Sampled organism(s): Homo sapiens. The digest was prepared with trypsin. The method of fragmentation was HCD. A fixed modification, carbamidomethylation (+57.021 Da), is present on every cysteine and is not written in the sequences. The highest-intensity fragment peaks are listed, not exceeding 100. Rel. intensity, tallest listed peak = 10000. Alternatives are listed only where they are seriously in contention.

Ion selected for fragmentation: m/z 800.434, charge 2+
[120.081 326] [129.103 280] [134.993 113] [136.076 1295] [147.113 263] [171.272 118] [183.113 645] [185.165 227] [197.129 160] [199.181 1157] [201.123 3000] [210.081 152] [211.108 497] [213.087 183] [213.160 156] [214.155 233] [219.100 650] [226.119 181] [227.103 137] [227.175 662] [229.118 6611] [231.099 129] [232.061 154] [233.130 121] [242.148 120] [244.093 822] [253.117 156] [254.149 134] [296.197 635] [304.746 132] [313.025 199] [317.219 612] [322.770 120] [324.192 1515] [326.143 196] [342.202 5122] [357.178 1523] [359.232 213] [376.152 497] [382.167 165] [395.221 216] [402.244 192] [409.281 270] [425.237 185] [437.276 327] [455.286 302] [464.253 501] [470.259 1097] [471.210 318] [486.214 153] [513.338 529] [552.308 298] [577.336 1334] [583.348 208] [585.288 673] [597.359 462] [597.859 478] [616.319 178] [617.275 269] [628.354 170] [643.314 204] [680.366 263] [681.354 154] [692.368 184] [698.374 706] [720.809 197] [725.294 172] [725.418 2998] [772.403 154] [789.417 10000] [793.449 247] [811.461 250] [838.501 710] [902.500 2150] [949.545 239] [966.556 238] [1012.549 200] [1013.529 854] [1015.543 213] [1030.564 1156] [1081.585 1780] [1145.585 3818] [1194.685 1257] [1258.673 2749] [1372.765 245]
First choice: EVIIDQLPDLM[Oxidation]GLK (confidence 0.99)
Mods: oxidation on M11
Intensity explained: 82%
Protein: Low-density lipoprotein receptor-related protein 6 (LRP6, O75581)
Protein positions: 566-579
Order not shown by the fragments: E1-V2, G12-L13
Identified fragments: 147.11 -> y1, 317.22 -> y3, 464.25 -> y4, 577.34 -> y5, 692.37 -> y6, 789.42 -> y7, 902.50 -> y8, 1030.56 -> y9, 1145.59 -> y10, 1258.67 -> y11, 229.12 -> b2, 342.20 -> b3, 455.29 -> b4, 698.37 -> b6, 811.46 -> b7, 129.10 -> y1-H2O, 513.34 -> y5-CH4SO, 725.42 -> y7-CH4SO, 838.50 -> y8-CH4SO, 966.56 -> y9-CH4SO, 1012.55 -> y9-H2O, 1013.53 -> y9-NH3, 1081.59 -> y10-CH4SO, 211.11 -> b2-H2O, 324.19 -> b3-H2O, 437.28 -> b4-H2O, 552.31 -> b5-H2O, 680.37 -> b6-H2O, 681.35 -> b6-NH3, 793.45 -> b7-H2O, 201.12 -> a2, 185.17 -> internal VI-CO, 199.18 -> internal II-CO, 213.09 -> internal PD, 213.16 -> internal VI, 214.16 -> internal QL-CO, 227.18 -> internal II, 242.15 -> internal QL, 244.09 -> internal DQ, 357.18 -> internal IDQ, 376.15 -> internal DLM[Oxidation], 470.26 -> internal IIDQ, 643.31 -> internal PDLM[Oxidation]GL